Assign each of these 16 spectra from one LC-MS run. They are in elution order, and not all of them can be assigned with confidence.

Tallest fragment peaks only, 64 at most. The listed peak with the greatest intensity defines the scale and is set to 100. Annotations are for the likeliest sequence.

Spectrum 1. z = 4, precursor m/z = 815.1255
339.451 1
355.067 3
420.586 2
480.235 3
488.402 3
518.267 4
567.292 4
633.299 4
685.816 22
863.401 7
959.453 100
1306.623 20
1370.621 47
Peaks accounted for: y5 518.267, y6 +D 633.299, y10 959.453, y10^2 480.235, b15^2 863.401, b25^2 1370.621
Call: WMTAQGNKPSC[Carbamidomethyl]HDVITGQWTPSAADASANR
Confidence: 60%

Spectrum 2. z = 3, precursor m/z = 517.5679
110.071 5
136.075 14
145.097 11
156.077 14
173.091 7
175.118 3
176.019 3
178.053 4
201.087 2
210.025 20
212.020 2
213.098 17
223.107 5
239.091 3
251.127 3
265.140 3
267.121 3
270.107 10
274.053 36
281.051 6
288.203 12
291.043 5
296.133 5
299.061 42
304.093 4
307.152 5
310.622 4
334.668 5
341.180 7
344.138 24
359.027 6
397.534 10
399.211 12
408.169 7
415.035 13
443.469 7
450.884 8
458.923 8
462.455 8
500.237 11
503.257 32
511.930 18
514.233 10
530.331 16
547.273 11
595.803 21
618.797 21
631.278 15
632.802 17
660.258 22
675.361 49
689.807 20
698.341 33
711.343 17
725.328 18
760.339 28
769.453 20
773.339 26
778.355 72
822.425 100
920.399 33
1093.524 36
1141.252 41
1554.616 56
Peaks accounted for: y1 +H 156.077, y2 +G 213.098, y3 +M 344.138, y5 +GV 500.237, y6 +C[Carbamidomethyl] 660.258, y7 +I 773.339, y8 +F 920.399, y12^2 689.807, y13^2 +A 725.328, b2 +TA 173.091, b6 631.278, b7 +F 778.355, b7-H2O 760.339, a2 145.097, internal-GTH 296.133, immonium H 110.071, immonium Y 136.075
Call: TAGTHYFIC[Carbamidomethyl]GVMGH
Confidence: 99%
Calculated mass: 1549.6806 Da; Precursor mass error: +0.8 ppm; Explained intensity: 31%

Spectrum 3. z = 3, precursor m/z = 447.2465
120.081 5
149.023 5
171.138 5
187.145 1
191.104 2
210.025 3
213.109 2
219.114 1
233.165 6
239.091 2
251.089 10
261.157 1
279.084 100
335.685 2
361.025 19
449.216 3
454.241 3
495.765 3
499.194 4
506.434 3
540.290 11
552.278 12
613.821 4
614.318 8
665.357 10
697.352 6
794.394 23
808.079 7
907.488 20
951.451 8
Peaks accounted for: y7 794.394, y8^2 +L 454.241, y10^2 +AT 540.290, y11^2 +F 613.821, b2 +IF 261.157, b6 697.352, b8 +LP 907.488, y9-H2O^2 495.765, a2 233.165, immonium F 120.081
Call: IFATLELPANTK, carrying a sodium ion in place of a proton (+21.982 Da) at an undetermined site
Confidence: 90%

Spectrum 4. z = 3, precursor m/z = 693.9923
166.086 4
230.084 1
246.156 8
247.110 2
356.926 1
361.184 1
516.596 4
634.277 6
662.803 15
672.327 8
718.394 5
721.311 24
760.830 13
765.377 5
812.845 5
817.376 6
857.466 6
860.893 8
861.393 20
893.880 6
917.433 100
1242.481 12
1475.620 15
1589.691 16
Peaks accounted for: no ion series assigned
Call: unidentified

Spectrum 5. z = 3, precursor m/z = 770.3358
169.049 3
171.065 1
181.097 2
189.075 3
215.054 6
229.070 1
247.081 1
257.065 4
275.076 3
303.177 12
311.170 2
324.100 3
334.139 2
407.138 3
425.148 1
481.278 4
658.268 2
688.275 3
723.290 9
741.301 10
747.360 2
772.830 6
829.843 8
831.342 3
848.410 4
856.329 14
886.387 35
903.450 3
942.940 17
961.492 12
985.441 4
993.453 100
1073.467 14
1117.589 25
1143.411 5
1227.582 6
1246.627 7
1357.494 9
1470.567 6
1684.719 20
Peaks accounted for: y2 +QR 303.177, y5 +C[Carbamidomethyl]YD 741.301, y6 +D 856.329, y12^2 723.290, y13^2 +V 772.830, y14^2 +N 829.843, y15^2 +L 886.387, y16^2 +I 942.940, y17^2 +T 993.453, y18^2 +C[Carbamidomethyl] 1073.467, b2 +YC[Carbamidomethyl] 324.100, b3 +T 425.148, y11-NH3 1357.494, b3-H2O 407.138, b6-H2O 747.360
Call: YC[Carbamidomethyl]TILNVAPGDNLDC[Carbamidomethyl]YDQR + a sodium ion in place of a proton (+21.982 Da) (site open)
Confidence: 90%

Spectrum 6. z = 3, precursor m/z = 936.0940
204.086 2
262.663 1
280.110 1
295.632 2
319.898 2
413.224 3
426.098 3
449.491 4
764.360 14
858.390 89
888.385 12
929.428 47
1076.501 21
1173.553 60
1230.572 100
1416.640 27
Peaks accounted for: y7 858.390, y8 +A 929.428, y9 +F 1076.501, y10 +P 1173.553, y11 +G 1230.572, y13 +AD 1416.640, b8 888.385
Call: FGQTSHETTGGSLSADGPFAGGYC[Carbamidomethyl]FVR
Confidence: 90%
Calculated mass: 2805.2453 Da; Precursor mass error: +5.3 ppm; Explained intensity: 92%

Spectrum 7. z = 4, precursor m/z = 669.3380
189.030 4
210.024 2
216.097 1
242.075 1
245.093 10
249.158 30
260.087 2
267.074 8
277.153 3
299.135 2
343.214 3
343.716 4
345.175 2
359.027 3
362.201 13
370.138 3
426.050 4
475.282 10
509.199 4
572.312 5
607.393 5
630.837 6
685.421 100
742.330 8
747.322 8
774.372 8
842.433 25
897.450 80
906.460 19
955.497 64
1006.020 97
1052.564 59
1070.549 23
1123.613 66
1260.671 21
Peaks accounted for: y3 +NTK 362.201, y4 +I 475.282, y6 +PL 685.421, y6^2 343.214, y9 +GYF 1052.564, y10 +A 1123.613, y11 +H 1260.671, y11^2 630.837, y17^2 955.497, y18^2 +T 1006.020, b2 +YL 277.153, y3-NH3 345.175, y16-NH3^2 897.450, b8-H2O 747.322, a2 249.158, internal-NT 216.097, internal-GDS-H2O 242.075, internal-GDS 260.087
Call: YLGDSGATVQDLGHHAGYFPLINTK
Confidence: 90%
Calculated mass: 2673.3187 Da; Precursor mass error: +1.6 ppm; Explained intensity: 80%

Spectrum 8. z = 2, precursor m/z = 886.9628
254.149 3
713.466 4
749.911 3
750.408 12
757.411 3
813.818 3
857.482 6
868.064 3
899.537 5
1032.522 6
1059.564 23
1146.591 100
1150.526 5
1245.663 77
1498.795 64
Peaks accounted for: y7 713.466, y9 +AD 899.537, y10 +C[Carbamidomethyl] 1059.564, y11 +S 1146.591, y12 +V 1245.663, y15 +PGV 1498.795, y15^2 749.911, internal-PGV 254.149, y15^2 isotope 750.408
Call: IC[Carbamidomethyl]PGVVSC[Carbamidomethyl]ADILAVAAR isolated at M+1
Confidence: 90%
Calculated mass: 1770.9121 Da; Explained intensity: 92%

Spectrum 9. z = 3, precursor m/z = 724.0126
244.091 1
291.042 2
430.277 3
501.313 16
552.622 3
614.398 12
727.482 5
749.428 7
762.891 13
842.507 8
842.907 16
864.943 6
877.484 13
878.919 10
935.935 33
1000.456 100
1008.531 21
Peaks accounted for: y4 430.277, y5 +A 501.313, y6 +L 614.398, y7 +I 727.482, y15^2 762.891, y16^2 +C[Carbamidomethyl] 842.907, y18^2 +DA 935.935, y19^2 +E 1000.456
Call: AVEDAC[Carbamidomethyl]SGVVSC[Carbamidomethyl]ADILAIAAR and a sodium ion in place of a proton (+21.982 Da), position not fixed by the fragments
Confidence: 40%

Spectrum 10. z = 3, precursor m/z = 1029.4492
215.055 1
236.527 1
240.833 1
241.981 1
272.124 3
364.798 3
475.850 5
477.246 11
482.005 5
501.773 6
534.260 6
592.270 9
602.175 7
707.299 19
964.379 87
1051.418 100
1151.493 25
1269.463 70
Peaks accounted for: y4 477.246, y5 +D 592.270, y6 +D 707.299, y8 +PC[Carbamidomethyl] 964.379, y9 +S 1051.418, b3 +N[Deamidated]GV 272.124, b5 +VY 534.260
Call: N[Deamidated]GVVYDTGLQITDIAQEGC[Carbamidomethyl]SPC[Carbamidomethyl]DDGSWK
Confidence: 90%
Calculated mass: 3085.3281 Da; Precursor mass error: -0.8 ppm; Explained intensity: 65%

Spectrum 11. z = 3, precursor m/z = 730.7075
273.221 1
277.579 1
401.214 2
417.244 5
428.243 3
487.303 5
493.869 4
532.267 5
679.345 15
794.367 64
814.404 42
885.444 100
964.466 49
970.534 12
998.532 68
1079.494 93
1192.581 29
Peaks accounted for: y3 +IER 417.244, y4 +D 532.267, y5 +F 679.345, y6 +D 794.367, y8 +GI 964.466, y9 +D 1079.494, y10 +L 1192.581, b8 814.404, b9 +A 885.444, b10 +I 998.532, a10 970.534
Call: STSRPLGDAILDGIDFDIER
Confidence: 90%
Calculated mass: 2189.0964 Da; Precursor mass error: +1.9 ppm; Explained intensity: 97%

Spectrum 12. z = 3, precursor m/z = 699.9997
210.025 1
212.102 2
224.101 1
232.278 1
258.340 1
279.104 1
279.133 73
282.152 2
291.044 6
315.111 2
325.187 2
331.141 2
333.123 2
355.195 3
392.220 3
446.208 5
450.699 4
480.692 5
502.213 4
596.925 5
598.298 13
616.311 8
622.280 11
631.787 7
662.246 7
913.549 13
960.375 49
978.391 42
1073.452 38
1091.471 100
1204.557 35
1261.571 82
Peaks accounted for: y2 +PY 279.133, y3 +L 392.220, b4 502.213, b5 +C[Carbamidomethyl] 662.246, b8 +TQS 978.391, b9 +L 1091.471, b10 +I 1204.557, b11 +G 1261.571, b8-H2O 960.375, b8-H2O^2 480.692, b9-H2O 1073.452, b11-H2O^2 622.280, internal-ATC[Carbamidomethyl]-H2O 315.111, internal-ATC[Carbamidomethyl] 333.123, internal-LATC[Carbamidomethyl] 446.208
Call: DKEEC[Carbamidomethyl]TQSLIGLATC[Carbamidomethyl]LPY
Confidence: 90%
Calculated mass: 2096.9758 Da; Precursor mass error: +0.7 ppm; Explained intensity: 86%

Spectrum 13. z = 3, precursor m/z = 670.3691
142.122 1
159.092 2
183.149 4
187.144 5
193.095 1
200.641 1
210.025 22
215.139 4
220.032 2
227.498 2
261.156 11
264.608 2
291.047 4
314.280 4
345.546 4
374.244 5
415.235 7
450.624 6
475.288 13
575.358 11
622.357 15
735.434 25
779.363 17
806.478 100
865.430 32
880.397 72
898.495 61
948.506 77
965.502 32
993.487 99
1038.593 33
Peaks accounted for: y2 +NK 261.156, y3 +I 374.244, y4 +T 475.288, y5 +F 622.357, y6 +I 735.434, y7 +A 806.478, y17^2 948.506, b2 +IT 215.139, b8 865.430, b9 +Q 993.487, a2 187.144
Call: ITGTLIDEQPIAIFTINK and a sodium ion in place of a proton (+21.982 Da), position not fixed by the fragments
Confidence: 90%

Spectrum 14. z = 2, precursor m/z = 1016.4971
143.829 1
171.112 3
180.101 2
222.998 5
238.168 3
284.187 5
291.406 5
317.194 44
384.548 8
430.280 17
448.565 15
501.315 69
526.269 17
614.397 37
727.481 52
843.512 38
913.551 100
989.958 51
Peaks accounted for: y3 +AAR 317.194, y4 +I 430.280, y5 +A 501.315, y6 +L 614.397, y7 +I 727.481, y9 +AD 913.551
Call: NTC[Carbamidomethyl]PNVSVSC[Carbamidomethyl]ADILAIAAR
Confidence: 90%
Calculated mass: 2030.9877 Da; Precursor mass error: -4.0 ppm; Explained intensity: 68%

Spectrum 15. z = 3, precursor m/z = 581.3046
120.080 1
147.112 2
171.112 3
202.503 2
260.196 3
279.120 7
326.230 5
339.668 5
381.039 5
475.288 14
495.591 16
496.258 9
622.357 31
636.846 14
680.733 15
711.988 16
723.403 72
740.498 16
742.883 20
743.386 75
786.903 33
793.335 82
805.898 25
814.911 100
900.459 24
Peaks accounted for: y1 +K 147.112, y2 +L 260.196, y5 +ASG 475.288, y6 +F 622.357, y7 +T 723.403, y12^2 636.846, y14^2 +PD 742.883, y14^3 495.591, y16^2 +GS 814.911, b2 +LG 171.112, b8 793.335, y16-H2O^2 805.898, immonium F 120.080
Call: LGSPDATELLTFASGLK with a sodium ion in place of a proton (+21.982 Da) (unlocalised)
Confidence: 90%

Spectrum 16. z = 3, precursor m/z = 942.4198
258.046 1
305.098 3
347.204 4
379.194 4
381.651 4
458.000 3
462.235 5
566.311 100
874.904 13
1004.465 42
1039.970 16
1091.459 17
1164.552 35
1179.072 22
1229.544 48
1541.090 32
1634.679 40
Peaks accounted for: no ion series assigned
Call: unidentified

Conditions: The proteins were cleaved with trypsin. Which instrument? Q Exactive.